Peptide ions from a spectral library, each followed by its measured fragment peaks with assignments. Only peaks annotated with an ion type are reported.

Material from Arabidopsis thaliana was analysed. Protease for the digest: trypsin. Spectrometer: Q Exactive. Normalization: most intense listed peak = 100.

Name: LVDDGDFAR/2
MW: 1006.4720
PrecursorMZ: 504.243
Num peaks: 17
72.082 50 imm. V
86.097 100 imm. L/I
88.040 2 imm. D
112.087 6 imm. R-17
120.081 18 imm. F
158.092 8 y1-17
175.119 37 y1
185.165 46 a2
213.159 5 b2
229.130 2 y2-17
376.199 2 y3-17
393.225 33 y3
508.250 2 y4
565.274 21 y5
680.301 13 y6
795.326 31 y7
894.397 4 y8
Confidence: confident

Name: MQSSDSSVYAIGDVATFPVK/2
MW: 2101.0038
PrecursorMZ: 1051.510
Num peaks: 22
147.113 27 y1
169.134 25 int PV-28
197.128 4 int PV
217.134 2 int FP-28
235.108 5 int YA
243.081 13 b2-17
245.127 14 int FP
246.179 5 y2
260.106 50 b2
272.089 10 int SSD-18
290.099 12 int SSD
343.234 100 y3
347.136 8 b3
490.301 44 y4
591.345 29 y5
662.393 15 y6
761.454 23 y7
933.507 58 y9
1046.593 22 y10
1117.615 42 y11
1280.711 32 y12
1379.748 2 y13
Confidence: confident